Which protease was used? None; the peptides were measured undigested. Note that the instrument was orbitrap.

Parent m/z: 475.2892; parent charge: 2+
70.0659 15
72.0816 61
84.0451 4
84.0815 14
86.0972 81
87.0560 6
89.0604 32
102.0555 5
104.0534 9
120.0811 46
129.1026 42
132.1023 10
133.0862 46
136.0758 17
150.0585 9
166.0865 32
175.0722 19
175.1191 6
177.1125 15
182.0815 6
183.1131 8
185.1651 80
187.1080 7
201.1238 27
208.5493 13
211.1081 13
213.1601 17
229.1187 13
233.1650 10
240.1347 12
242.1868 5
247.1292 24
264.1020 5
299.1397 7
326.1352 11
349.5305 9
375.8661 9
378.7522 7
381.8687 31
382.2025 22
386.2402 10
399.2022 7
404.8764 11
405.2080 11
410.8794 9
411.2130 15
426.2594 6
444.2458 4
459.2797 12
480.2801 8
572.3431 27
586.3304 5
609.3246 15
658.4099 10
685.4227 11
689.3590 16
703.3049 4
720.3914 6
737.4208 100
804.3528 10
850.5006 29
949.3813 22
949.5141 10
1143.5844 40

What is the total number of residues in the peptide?
The peptide is 8 residues long.

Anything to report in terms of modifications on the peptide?
None to report.

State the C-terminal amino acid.
F (phenylalanine).

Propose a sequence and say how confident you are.
VIKEKSVF
Certainty: firm

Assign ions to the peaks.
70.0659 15 unassigned
72.0816 61 imm. V
84.0451 4 imm. E-H2O
84.0815 14 imm. K-NH3
86.0972 81 imm. L/I
87.0560 6 unassigned
89.0604 32 unassigned
102.0555 5 imm. E
104.0534 9 unassigned
120.0811 46 imm. F
129.1026 42 unassigned
132.1023 10 unassigned
133.0862 46 unassigned
136.0758 17 unassigned
150.0585 9 unassigned
166.0865 32 y1
175.0722 19 unassigned
175.1191 6 unassigned
177.1125 15 unassigned
182.0815 6 unassigned
183.1131 8 unassigned
185.1651 80 a2
187.1080 7 internal SV
201.1238 27 unassigned
208.5493 13 unassigned
211.1081 13 unassigned
213.1601 17 b2
229.1187 13 unassigned
233.1650 10 unassigned
240.1347 12 unassigned
242.1868 5 internal IK
247.1292 24 unassigned
264.1020 5 unassigned
299.1397 7 unassigned
326.1352 11 unassigned
349.5305 9 unassigned
375.8661 9 unassigned
378.7522 7 unassigned
381.8687 31 unassigned
382.2025 22 unassigned
386.2402 10 internal KEK
399.2022 7 unassigned
404.8764 11 unassigned
405.2080 11 unassigned
410.8794 9 unassigned
411.2130 15 unassigned
426.2594 6 unassigned
444.2458 4 internal EKSV
459.2797 12 unassigned
480.2801 8 y4
572.3431 27 unassigned
586.3304 5 unassigned
609.3246 15 y5
658.4099 10 unassigned
685.4227 11 b6
689.3590 16 unassigned
703.3049 4 unassigned
720.3914 6 y6-NH3
737.4208 100 y6
804.3528 10 unassigned
850.5006 29 y7
949.3813 22 unassigned
949.5141 10 unassigned
1143.5844 40 unassigned